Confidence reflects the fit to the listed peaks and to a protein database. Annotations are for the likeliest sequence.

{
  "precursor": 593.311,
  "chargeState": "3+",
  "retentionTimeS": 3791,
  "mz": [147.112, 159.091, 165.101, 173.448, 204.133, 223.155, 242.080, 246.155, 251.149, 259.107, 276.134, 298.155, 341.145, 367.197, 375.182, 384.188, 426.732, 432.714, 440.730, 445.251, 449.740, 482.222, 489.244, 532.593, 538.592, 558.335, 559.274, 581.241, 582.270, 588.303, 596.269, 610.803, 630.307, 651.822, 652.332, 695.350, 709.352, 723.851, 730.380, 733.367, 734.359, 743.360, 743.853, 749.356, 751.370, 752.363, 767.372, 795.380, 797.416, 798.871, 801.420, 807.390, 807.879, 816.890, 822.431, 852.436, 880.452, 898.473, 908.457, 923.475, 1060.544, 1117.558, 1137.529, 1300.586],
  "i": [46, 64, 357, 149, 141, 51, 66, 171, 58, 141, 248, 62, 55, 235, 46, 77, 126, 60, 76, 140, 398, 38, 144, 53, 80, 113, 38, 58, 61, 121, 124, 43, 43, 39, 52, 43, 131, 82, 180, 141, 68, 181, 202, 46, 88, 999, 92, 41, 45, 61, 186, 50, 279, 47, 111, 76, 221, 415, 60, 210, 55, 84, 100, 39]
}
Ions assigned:
223.155: a2
251.149: b2
341.145: PAGD internal
375.182: b7-H2O^2
384.188: b7^2
440.730: b8^2
445.251: y5
449.740: y10^2
558.335: y6
610.803: b12^2
730.380: y8
749.356: b7-H2O
767.372: b7
801.420: y9
880.452: b8
898.473: y10
Peptide matches:
1. HIGKDTDIPAGDIGVGGR (90%)
Modifications: none
Formula: C75H124N24O26
Monoisotopic mass: 1776.9119 Da
Explained intensity: 27%
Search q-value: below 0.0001
Stretches of unproven order: H1-I2, G3-D7, G11-D12, G14-R18
Further peaks fit a co-eluting peptide: FQGGSNAGHTIINDYGK (3+), giving y1 147.112, y2 204.133, b2 276.134, y3 367.197, y4 482.222, y5 596.269, y6 709.352, y7 822.431, y9 1060.544, y10 1117.558

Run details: Experimental condition: material: cell lysate; treatment: vehicle (DMSO); time: 4 h. Peptides were generated by digestion with trypsin. Mass spectrometer used: Orbitrap Fusion.